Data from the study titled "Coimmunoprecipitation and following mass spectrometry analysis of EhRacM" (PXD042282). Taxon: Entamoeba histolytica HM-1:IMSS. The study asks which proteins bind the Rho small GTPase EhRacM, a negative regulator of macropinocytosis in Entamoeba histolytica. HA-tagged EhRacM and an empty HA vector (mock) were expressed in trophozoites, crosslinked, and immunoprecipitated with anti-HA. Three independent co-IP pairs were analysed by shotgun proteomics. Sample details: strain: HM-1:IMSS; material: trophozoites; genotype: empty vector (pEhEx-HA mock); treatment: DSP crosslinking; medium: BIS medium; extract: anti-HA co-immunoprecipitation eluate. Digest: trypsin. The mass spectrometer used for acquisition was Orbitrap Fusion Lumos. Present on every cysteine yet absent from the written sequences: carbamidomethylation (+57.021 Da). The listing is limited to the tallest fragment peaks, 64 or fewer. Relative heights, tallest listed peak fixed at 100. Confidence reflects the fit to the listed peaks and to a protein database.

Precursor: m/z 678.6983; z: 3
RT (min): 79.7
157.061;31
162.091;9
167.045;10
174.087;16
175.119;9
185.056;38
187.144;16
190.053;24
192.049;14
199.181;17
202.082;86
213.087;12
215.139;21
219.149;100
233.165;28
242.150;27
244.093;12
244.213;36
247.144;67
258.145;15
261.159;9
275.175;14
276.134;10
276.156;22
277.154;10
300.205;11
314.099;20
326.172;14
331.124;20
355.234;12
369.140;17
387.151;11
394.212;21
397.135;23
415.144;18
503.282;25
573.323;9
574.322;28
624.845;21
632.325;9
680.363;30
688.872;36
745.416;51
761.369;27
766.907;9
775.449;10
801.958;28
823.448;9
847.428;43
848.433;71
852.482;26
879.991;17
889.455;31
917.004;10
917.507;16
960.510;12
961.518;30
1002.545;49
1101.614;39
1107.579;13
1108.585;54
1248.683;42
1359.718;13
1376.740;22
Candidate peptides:
1) SNETLIQFVLKEENIEK, high
Modified residues: none; Mass error: +2.4 ppm; Backbone bonds with an ion: 13 of 16; From protein: Uncharacterized protein (EHI_015230, C4M0W1); Residues: 42-58; Organism: Entamoeba histolytica; Neutral mass: 2033.073 Da; Stretches of unproven order: S1-N2, N14-I15, E16-K17
Assigned peaks: 202.082 is b2 | 745.416 is y12(2+) | 1002.545 is y8 | 1248.683 is y10 | 1101.614 is y9 | 185.056 is b2-NH3 | 688.872 is y11(2+) | 889.455 is y7 | 680.363 is y11-NH3(2+) | 801.958 is y13(2+) | 761.369 is y6 | 242.150 is IQ internal | 852.482 is y14(2+) | 503.282 is y4 | 1376.740 is y11 | 276.156 is y2 | 624.845 is y10(2+) | 215.139 is TL internal | 331.124 is b3 | 314.099 is b3-NH3 | 415.144 is b4-NH3 | 187.144 is TL-CO internal | 917.507 is y15(2+) isotope | 174.087 is a2 | 258.145 is y2-H2O | 1359.718 is y11-NH3 | 355.234 is LIQ internal | 244.093 is NE internal | 917.004 is y15(2+) | 276.134 is QF internal | 632.325 is y5
Further peaks fit a co-eluting peptide: FVFISWAGEGIK/2 at m/z 677.36, with 247.144 is b2 | 394.212 is b3 | 574.322 is y6 | 847.428 is y8 | 960.510 is y9 | 1107.579 is y10